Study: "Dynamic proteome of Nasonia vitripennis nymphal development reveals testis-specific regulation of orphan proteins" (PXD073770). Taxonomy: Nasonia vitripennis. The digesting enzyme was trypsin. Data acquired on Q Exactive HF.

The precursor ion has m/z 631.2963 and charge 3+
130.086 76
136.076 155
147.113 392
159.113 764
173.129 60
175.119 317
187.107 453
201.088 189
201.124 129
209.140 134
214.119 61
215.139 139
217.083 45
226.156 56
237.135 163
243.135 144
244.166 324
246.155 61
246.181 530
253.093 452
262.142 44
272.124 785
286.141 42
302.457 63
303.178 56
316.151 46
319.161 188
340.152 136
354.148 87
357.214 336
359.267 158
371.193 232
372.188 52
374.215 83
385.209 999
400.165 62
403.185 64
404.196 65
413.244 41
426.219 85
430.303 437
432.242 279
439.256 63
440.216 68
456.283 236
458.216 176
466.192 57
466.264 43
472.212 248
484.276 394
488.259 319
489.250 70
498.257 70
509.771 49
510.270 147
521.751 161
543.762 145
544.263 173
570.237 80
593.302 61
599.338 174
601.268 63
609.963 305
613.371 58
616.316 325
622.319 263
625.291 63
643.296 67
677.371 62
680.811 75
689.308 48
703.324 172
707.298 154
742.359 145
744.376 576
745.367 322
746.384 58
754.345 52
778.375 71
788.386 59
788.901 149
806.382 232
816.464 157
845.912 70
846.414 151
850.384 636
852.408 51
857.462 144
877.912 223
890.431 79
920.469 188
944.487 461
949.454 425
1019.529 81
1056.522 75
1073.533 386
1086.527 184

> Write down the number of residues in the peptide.
16 residues long.

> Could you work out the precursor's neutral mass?
The neutral mass is 1890.867 Da, from (m/z − 1.00728) × 3.

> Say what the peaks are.
mz,ion
130.086,y1-NH3
147.113,y1
226.156,y2-H2O
244.166,y2
253.093,b2
354.148,b6++
404.196,y3
472.212,b8++
521.751,b9++
543.762,y9++
544.263,y9++ iso1
570.237,b5
593.302,y10++
609.963,p-CH4SO+++
625.291,p-H2O+++
643.296,b6-CH4SO
680.811,b12++
703.324,y6
707.298,b6
742.359,b7-CH4SO
845.912,y15-CH4SO++
850.384,y7
877.912,y15++
949.454,y8
1086.527,y9

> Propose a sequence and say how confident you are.
HDVM(ox)AHVHVFGNQC(cam)PK, probability 99%
Probably co-isolated: SVESLQQNAQR (2+, m/z 630.32): y1 175.119, b2 187.107, y2 303.178, b3 316.151, y3 374.215, b4 403.185, y4 488.259, y5 616.316, y6 744.376, y7 857.462, y8 944.487, y9 1073.533